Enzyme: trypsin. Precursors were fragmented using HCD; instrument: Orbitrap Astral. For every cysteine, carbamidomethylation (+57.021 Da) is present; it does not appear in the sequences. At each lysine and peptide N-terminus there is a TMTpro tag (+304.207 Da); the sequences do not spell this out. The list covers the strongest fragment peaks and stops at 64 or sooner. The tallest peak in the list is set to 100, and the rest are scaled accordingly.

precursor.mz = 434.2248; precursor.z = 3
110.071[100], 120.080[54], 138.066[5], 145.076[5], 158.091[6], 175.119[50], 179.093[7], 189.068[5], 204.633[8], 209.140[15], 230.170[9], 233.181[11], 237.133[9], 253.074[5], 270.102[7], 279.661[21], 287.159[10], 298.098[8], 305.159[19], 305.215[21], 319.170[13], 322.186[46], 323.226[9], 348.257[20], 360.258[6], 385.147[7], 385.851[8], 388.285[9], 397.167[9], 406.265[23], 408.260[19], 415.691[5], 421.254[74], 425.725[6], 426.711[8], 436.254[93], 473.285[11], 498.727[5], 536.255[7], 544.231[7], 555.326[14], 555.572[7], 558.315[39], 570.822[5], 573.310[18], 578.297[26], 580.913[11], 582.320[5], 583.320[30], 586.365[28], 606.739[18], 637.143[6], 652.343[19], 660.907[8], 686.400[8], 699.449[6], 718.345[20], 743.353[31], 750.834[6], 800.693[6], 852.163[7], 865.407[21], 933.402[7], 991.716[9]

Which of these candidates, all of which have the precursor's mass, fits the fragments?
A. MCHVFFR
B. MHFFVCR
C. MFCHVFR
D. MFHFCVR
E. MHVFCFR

C, which is MFCHVFR. How many b and y ions match? 4 for A, 5 for B, 10 for C, 5 for D and 6 for E.

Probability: 99%
Peak assignments:
110.07 Imm-H
436.25 b1
421.25 y3
120.08 Imm-F
175.12 y1
322.19 y2
558.32 y4
743.35 b3
583.32 b2
279.66 y4++
865.41 y6
305.22 whole tag
718.35 y5
408.26 a1
305.16 y2-NH3
209.14 internal HV-CO
555.33 a2
237.13 internal HV
397.17 internal CHV
298.10 internal CH
544.23 internal FCHV
270.10 internal CH-CO
158.09 y1-NH3